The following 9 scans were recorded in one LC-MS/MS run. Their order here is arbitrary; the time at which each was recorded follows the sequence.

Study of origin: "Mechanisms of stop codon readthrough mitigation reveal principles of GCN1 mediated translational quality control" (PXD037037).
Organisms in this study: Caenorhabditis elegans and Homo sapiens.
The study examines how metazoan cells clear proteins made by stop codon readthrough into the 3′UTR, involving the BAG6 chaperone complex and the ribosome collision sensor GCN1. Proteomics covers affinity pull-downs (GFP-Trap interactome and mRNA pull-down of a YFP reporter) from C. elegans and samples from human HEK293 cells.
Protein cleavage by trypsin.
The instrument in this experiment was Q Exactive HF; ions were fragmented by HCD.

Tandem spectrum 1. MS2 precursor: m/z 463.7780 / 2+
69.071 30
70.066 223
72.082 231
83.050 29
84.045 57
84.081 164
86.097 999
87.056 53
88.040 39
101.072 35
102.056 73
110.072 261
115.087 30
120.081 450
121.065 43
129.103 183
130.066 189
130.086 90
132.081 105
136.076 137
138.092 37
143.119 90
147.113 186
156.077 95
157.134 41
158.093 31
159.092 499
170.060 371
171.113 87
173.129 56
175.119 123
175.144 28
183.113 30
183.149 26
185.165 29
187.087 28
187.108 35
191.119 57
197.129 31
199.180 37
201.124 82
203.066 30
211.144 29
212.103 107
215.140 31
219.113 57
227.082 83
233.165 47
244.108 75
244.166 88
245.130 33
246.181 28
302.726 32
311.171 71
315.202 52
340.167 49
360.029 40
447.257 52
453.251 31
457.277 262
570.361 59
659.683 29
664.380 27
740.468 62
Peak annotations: {"imm(P)": 70.07, "imm(V)": 72.08, "imm(K-NH3)": 84.08, "imm(L/I)": 86.10, "imm(N)": 87.06, "y1-H2O": 129.10, "y1-NH3": 130.09, "y1": 147.11, "imm(W)": 159.09, "b2": 244.11, "y2": 246.18, "internal PNV": 311.17, "y4": 457.28, "y5": 570.36, "y7": 740.47}
Sequence: WGLLPNVK
Confidence: very strong, 99%
Elution time: 118.2 minutes

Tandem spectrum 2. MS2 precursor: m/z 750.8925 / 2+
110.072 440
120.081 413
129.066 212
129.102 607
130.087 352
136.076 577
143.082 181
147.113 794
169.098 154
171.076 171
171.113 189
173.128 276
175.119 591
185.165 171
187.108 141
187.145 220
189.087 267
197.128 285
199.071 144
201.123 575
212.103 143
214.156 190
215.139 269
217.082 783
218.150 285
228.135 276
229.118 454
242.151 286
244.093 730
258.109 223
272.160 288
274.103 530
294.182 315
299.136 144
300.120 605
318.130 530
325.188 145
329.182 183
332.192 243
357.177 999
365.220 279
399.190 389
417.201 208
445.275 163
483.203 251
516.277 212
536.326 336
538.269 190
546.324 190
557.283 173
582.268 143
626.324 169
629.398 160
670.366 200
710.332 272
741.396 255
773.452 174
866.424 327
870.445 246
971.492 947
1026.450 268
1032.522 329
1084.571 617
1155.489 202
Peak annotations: {"imm(H)": 110.07, "y1": 175.12, "a2": 189.09, "b2-H2O": 199.07, "b2": 217.08, "internal LTG": 272.16, "b3-H2O": 300.12, "b3": 318.13, "b4-H2O": 399.19, "b4": 417.20, "y5": 557.28, "y6": 670.37, "y7": 741.40, "y8": 870.45, "y9": 971.49, "y10": 1084.57}
Sequence: SETVITEALTGHSR
Confidence: strong, 90%
Elution time: 83.4 minutes

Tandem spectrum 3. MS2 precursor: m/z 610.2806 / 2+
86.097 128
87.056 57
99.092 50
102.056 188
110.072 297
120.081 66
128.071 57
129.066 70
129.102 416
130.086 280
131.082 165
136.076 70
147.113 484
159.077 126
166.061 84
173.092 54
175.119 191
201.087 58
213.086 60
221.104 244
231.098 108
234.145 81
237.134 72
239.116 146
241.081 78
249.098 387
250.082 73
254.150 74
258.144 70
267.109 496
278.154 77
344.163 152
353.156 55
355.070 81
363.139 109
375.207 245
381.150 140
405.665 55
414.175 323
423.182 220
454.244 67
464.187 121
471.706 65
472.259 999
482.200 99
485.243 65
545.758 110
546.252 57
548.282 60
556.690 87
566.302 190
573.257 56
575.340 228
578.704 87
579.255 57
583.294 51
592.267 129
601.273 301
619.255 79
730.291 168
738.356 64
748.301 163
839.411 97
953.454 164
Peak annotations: {"imm(N)": 87.06, "a1": 102.06, "imm(H)": 110.07, "y1-H2O": 129.10, "y1-NH3": 130.09, "y1": 147.11, "a2": 239.12, "b2-H2O": 249.10, "b2": 267.11, "y2": 278.15, "a3": 353.16, "b3-H2O": 363.14, "y3": 375.21, "b3": 381.15, "b7-H2O²⁺": 414.18, "b7²⁺": 423.18, "b4-H2O": 464.19, "b8²⁺": 471.71, "y4": 472.26, "b4": 482.20, "y9²⁺": 545.76, "y5-H2O": 583.29, "precursor-H2O²⁺": 601.27, "b5": 619.26, "b6-H2O": 730.29, "y6": 738.36, "b6": 748.30, "y7": 839.41, "y8": 953.45}
Sequence: EHNTHEPPMK
Confidence: very strong, 99%
Elution time: 10.9 minutes

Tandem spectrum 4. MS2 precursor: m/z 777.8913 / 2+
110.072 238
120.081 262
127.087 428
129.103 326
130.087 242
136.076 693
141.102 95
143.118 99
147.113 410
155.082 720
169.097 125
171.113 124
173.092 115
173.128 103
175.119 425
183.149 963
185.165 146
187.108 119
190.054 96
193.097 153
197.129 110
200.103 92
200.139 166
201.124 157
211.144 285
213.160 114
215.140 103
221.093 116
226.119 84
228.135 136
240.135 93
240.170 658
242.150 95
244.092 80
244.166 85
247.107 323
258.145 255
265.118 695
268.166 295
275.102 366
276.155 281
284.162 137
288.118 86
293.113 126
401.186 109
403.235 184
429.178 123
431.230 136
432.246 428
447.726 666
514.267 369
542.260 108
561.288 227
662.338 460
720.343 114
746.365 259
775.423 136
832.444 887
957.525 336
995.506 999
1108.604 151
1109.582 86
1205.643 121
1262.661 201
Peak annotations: {"internal GP-CO": 127.09, "y1-H2O": 129.10, "y1-NH3": 130.09, "imm(Y)": 136.08, "internal GI-CO": 143.12, "y1": 147.11, "internal GP": 155.08, "internal GI": 171.11, "internal PI-CO": 183.15, "internal YG-CO": 193.10, "internal IT-H2O": 197.13, "internal PI": 211.14, "internal IT": 215.14, "internal YG": 221.09, "y2-H2O": 258.15, "a2": 265.12, "internal GPI": 268.17, "b2-H2O": 275.10, "y2": 276.16, "internal TEG": 288.12, "b2": 293.11, "b4-H2O": 429.18, "internal YGPI": 431.23, "y4": 432.25, "b5-H2O": 542.26, "y5": 561.29, "y6": 662.34, "y7": 775.42, "y8": 832.44, "y9": 995.51, "y10": 1108.60, "y11": 1205.64, "y12": 1262.66}
Sequence: EYGPIYGITEGVEK
Confidence: very strong, 99%
Elution time: 112.2 minutes

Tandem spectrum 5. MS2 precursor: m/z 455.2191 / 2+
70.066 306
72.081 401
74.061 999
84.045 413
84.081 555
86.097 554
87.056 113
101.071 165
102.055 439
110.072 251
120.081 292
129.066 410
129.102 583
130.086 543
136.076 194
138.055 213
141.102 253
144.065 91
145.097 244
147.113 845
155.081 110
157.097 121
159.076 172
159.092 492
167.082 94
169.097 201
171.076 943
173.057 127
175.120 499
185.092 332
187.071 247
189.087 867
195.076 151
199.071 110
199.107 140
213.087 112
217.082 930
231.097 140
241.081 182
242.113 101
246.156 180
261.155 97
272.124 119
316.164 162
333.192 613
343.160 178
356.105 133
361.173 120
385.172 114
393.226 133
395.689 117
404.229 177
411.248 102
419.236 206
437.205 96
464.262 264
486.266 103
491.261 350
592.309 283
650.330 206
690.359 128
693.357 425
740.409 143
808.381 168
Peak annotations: {"a1": 74.06, "imm(K-NH3)": 84.08, "y1-H2O": 129.10, "y1-NH3": 130.09, "y1": 147.11, "imm(W)": 159.09, "a2": 189.09, "b2-H2O": 199.07, "b2": 217.08, "y2-NH3": 316.16, "y2": 333.19, "internal TTSA": 361.17, "y7-H2O²⁺": 395.69, "y3": 404.23, "y4": 491.26, "y5": 592.31, "y6": 693.36, "y7": 808.38}
Sequence: TDTTSAWK
Confidence: very strong, 99%
Elution time: 27.4 minutes

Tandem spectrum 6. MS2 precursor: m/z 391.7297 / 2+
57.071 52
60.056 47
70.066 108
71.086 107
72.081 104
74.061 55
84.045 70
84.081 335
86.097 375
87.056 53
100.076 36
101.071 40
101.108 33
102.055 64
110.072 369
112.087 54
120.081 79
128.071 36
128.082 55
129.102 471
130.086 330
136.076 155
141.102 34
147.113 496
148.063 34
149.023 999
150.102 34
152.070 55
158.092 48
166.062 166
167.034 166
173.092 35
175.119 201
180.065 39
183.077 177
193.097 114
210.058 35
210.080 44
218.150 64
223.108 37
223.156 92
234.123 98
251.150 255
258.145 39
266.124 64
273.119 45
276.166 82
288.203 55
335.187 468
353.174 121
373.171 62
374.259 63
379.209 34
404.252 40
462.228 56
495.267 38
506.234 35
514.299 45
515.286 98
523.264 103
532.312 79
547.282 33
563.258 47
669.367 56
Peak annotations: {"imm(Q-NH3)": 84.05, "imm(K-NH3)": 84.08, "imm(L/I)": 86.10, "imm(Q)": 101.07, "imm(K)": 101.11, "imm(H)": 110.07, "y1-H2O": 129.10, "y1-NH3": 130.09, "y1": 147.11, "a2": 223.16, "b2": 251.15, "y5-NH3²⁺": 258.15, "internal QSG": 273.12, "y6²⁺": 335.19, "b3": 379.21, "y4": 404.25, "a5": 495.27, "b5-NH3": 506.23, "y5-H2O": 514.30, "y5-NH3": 515.29, "b5": 523.26, "y5": 532.31, "y6": 669.37}
Sequence: LHQSGIK
Confidence: very strong, 99%
Elution time: 6.6 minutes

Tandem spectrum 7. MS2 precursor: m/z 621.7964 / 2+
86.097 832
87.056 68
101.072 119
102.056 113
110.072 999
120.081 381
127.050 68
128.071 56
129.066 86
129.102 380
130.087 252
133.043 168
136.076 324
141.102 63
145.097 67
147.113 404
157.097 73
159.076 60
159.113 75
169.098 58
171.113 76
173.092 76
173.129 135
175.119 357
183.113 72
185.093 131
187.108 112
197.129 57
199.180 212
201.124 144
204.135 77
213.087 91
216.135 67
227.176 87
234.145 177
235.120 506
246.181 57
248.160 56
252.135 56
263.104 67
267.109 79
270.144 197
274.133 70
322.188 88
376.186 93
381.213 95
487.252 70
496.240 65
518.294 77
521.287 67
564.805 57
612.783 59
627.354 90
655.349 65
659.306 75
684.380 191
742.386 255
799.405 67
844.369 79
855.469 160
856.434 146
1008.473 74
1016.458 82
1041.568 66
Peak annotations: {"imm(H)": 110.07, "imm(F)": 120.08, "y1-H2O": 129.10, "y1-NH3": 130.09, "imm(Y)": 136.08, "y1": 147.11, "y2-H2O": 216.14, "y2": 234.15, "b2": 235.12, "y3": 381.21, "y4": 496.24, "precursor-H2O²⁺": 612.78, "y5": 659.31, "b7-H2O": 844.37, "y8": 1008.47}
Sequence: HPSYVYDFSK
Confidence: very strong, 99%
Elution time: 64.6 minutes

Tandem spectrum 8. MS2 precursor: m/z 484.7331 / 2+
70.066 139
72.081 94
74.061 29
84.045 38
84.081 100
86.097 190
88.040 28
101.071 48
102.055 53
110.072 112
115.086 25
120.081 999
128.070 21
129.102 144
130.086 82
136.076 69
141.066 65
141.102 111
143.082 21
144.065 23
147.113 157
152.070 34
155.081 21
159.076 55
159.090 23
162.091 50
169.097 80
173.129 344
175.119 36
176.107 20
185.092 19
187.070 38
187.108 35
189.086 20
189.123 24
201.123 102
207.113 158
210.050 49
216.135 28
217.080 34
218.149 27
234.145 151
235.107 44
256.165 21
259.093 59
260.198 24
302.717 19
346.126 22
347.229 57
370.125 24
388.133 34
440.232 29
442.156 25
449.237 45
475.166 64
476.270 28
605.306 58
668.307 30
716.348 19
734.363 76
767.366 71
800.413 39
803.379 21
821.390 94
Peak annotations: {"imm(E-H2O)": 84.05, "imm(K-NH3)": 84.08, "imm(L/I)": 86.10, "imm(E)": 102.06, "imm(F)": 120.08, "y1-H2O": 129.10, "y1-NH3": 130.09, "y1": 147.11, "internal IS-CO": 173.13, "internal SE-CO": 189.09, "internal IS": 201.12, "a2": 207.11, "y2-H2O": 216.14, "internal SE": 217.08, "y2": 234.15, "b2": 235.11, "internal EE": 259.09, "internal SEE": 346.13, "y3": 347.23, "internal EEE-H2O": 370.13, "internal EEE": 388.13, "internal SEEE": 475.17, "y4": 476.27, "y5": 605.31, "y6-H2O": 716.35, "y6": 734.36, "y7-H2O": 803.38, "y7": 821.39}
Sequence: FSEEEISK
Confidence: very strong, 99%
Elution time: 41.6 minutes

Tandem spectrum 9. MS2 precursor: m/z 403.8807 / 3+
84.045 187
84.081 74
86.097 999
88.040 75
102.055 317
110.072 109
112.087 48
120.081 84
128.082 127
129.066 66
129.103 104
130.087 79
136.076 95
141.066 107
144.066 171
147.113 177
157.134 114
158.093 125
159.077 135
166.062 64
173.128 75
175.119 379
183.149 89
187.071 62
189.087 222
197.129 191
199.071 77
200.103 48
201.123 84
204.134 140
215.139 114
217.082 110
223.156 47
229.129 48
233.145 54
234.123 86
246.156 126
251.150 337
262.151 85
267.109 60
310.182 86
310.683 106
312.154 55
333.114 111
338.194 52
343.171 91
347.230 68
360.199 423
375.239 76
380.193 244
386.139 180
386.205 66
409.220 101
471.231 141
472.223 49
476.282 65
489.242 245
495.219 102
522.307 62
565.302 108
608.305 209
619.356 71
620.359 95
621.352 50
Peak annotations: {"imm(E-H2O)": 84.05, "imm(L/I)": 86.10, "imm(D)": 88.04, "imm(E)": 102.06, "imm(H)": 110.07, "imm(R-NH3)": 112.09, "y1-NH3": 158.09, "y1": 175.12, "a2": 223.16, "y2-NH3": 229.13, "y2": 246.16, "b2": 251.15, "internal HE": 267.11, "y3-NH3": 343.17, "y3": 360.20, "b3": 380.19, "y4-H2O": 471.23, "y4": 489.24, "internal HELD": 495.22, "b5": 608.31}
Sequence: LHELDLENAR
Confidence: very strong, 99%
Elution time: 59.0 minutes